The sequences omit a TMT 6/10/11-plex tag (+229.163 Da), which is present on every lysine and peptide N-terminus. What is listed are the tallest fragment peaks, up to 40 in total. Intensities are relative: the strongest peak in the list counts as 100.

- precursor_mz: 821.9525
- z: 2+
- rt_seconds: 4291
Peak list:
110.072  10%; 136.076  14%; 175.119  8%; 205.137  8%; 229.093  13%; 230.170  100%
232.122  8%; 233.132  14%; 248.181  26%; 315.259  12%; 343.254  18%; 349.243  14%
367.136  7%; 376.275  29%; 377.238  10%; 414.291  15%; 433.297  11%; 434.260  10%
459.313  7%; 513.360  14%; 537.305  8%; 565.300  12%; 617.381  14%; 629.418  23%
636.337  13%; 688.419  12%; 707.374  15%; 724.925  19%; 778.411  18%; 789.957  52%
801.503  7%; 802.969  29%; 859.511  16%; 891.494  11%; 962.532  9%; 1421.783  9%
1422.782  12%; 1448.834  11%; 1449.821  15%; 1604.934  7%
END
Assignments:
mz,ion
376.275,y_1
377.238,b_1
434.260,b_2
565.300,b_3
636.337,b_4
707.374,b_5
778.411,b_6
891.494,b_7
962.532,b_8
459.313,y_2-CH4SO
617.381,y_4-CH4SO
688.419,y_5-CH4SO
801.503,y_6-CH4SO
349.243,a_1
537.305,a_3
789.957,p-CH4SO++
230.170,tag ion
Best hit: FGMAAALAGTM(+15.99)K [99%]
Chemical formula: C67[13C]8H125N15[15N]2O19S2; Theoretical neutral mass: 1641.8988 Da; Share of listed intensity explained: 52%; Backbone bonds with an ion: 9 of 11; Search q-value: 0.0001; Source protein: Very long-chain specific acyl-CoA dehydrogenase, mitochondrial (ACADVL, A0A3Q2H2J1); Protein's organism: Equus caballus; Precursor neutral mass: 1641.890 Da

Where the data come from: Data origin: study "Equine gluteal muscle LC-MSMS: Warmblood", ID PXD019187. Species sampled: Equus caballus. Sample conditions: strain: Warmblood; material: gluteus medius muscle; mixed groups: myofibrillar myopathy and control horses in one TMT10 set; extract: RIPA buffer protein extract, tryptic peptides. Proteins were cut into peptides with trypsin. Instrument used: Q Exactive HF.